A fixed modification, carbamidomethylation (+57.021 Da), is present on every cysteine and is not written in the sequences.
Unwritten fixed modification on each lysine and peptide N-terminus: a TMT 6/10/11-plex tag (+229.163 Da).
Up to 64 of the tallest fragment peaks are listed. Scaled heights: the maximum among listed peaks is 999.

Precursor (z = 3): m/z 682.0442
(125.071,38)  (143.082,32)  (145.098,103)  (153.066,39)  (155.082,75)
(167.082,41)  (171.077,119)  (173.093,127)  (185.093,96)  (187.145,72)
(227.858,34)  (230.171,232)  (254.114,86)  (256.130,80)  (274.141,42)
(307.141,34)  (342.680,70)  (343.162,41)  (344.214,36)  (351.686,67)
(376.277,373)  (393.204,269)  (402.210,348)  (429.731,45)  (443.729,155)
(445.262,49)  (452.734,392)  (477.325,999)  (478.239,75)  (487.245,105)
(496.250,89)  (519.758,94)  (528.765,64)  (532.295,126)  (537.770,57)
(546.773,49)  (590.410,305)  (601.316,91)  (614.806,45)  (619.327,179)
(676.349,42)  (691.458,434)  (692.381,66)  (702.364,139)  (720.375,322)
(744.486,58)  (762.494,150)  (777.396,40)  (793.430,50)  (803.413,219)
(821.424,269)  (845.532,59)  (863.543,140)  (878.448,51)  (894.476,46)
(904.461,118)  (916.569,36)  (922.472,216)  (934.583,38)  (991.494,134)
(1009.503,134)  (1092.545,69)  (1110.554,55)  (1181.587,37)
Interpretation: NTSSTTTSTATATITK (prob. 99%)
Precursor mass error: +0.3 ppm
Bonds covered: 15 of 15
From protein: 205 kDa microtubule-associated protein (Map205, P23226)
Neutral mass: 2043.111 Da
Fragment assignments: {"internal TA-CO": 145.098, "internal TA-H2O": 155.082, "internal TA": 173.093, "tag ion": 230.171, "internal TAT-H2O": 256.130, "internal TAT": 274.141, "b1": 344.214, "y1": 376.277, "b2": 445.262, "y2": 477.325, "b3": 532.295, "y3": 590.410, "b4-H2O": 601.316, "b4": 619.327, "y4": 691.458, "a5": 692.381, "b5-H2O": 702.364, "b5": 720.375, "y5-H2O": 744.486, "y5": 762.494, "a6": 793.430, "b6-H2O": 803.413, "b6": 821.424, "y6-H2O": 845.532, "y6": 863.543, "a7": 894.476, "b7-H2O": 904.461, "y7-H2O": 916.569, "b7": 922.472, "y7": 934.583, "b8-H2O": 991.494, "b8": 1009.503, "b9-H2O": 1092.545, "b9": 1110.554, "b10": 1181.587}

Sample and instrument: Species of origin: Drosophila melanogaster. Protease used: trypsin. Fragmentation: HCD.